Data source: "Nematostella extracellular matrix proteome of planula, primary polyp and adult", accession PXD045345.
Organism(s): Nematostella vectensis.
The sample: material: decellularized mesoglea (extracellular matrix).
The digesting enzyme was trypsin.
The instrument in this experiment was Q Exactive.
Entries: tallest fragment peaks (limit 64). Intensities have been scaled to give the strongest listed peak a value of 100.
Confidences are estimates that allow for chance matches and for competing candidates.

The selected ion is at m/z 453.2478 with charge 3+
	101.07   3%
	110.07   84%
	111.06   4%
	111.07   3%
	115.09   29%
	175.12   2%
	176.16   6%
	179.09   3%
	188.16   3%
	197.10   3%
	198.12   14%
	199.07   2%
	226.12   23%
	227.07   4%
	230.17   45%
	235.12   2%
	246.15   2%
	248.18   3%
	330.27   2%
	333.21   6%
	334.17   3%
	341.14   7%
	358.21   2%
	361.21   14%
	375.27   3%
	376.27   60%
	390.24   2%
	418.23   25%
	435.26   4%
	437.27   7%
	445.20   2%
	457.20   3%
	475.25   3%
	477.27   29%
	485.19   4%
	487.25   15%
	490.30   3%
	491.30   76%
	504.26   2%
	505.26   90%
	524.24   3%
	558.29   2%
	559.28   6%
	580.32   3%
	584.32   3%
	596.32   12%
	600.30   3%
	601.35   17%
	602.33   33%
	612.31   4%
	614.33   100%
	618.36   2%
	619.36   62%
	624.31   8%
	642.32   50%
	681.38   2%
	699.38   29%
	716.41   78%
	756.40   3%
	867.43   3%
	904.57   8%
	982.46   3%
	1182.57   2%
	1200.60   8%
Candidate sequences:
#1 (tmt)-MGSHPQDK(tmt) (confident)
Mods: a TMT 6/10/11-plex tag on the N-terminus and a TMT 6/10/11-plex tag on K8 | Calculated mass: 1356.7226 Da | Mass error: -0.7 ppm | Intensity explained: 85% | Cleavages seen: 7 of 7 | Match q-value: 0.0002 | Protein: NTR domain-containing protein (NEMVEDRAFT_v1g216776, A7SSJ2) | Protein positions: 24-31 | Order taken from the database: none
What each peak is:
a4: 614.33
b3: 505.26
immonium H: 110.07
y4: 716.41
y2: 491.30
y3: 619.36
y1: 376.27
b4: 642.32
tag ion: 230.17
y3-NH3: 602.33
y4-NH3: 699.38
a3: 477.27
b2: 418.23
int. PQ: 226.12
y3-H2O: 601.35
b3-H2O: 487.25
int. PQ-CO: 198.12
b1: 361.21
b4-H2O: 624.31
int. PQD: 341.14
a1: 333.21
immonium Q: 101.07
immonium H M+1: 111.07
b6: 867.43
b7: 982.46
y2²⁺: 246.15
a2: 390.24
int. HP: 235.12